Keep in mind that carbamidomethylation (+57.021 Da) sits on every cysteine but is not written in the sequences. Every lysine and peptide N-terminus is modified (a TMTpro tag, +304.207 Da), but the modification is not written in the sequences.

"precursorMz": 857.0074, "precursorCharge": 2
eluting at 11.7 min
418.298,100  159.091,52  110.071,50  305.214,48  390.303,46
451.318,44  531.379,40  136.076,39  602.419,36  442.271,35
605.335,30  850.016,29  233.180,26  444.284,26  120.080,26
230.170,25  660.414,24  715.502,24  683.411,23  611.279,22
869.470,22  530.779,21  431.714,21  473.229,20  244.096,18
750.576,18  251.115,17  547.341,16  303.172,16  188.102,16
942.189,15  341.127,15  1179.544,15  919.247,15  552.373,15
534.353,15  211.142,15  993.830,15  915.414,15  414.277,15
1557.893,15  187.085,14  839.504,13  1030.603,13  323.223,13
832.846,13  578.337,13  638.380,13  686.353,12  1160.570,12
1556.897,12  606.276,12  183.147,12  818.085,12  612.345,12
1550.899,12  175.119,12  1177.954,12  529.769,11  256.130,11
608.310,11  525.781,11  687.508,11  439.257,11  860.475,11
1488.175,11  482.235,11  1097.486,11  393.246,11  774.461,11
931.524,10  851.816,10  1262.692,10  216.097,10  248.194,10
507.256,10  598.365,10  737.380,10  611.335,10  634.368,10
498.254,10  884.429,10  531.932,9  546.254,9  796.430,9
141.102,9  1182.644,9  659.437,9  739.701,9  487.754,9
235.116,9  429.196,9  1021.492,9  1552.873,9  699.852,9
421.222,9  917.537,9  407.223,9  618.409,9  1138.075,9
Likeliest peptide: ILALEADMTK (confidence 0.99)
Chemical formula: C64[13C]14H135N13[15N]4O22S
Monoisotopic mass: 1712.0039 Da
Precursor error: -2.2 ppm
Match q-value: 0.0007
Observed mass: 1712.000 Da
Residues whose order the peaks leave open: A6-D7
Peak labels: 305.214 -> cleaved tag, 390.303 -> a1, 418.298 -> b1, 429.196 -> internal-LEAD, 451.318 -> y1, 531.379 -> b2, 534.353 -> y2-H2O, 552.373 -> y2, 602.419 -> b3, 683.411 -> y3, 687.508 -> a4, 715.502 -> b4, 869.470 -> y5, 1030.603 -> b7, 1182.644 -> y8, 1262.692 -> b9

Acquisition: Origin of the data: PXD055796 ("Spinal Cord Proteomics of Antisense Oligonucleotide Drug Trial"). Derived from Homo sapiens. Experimental condition: run type: fraction series; material: spinal cord tissue; extract: high-pH reversed-phase peptide fraction; fraction: 06. The proteins had been digested by trypsin. Fragment spectra were generated by HCD and measured on Orbitrap Astral.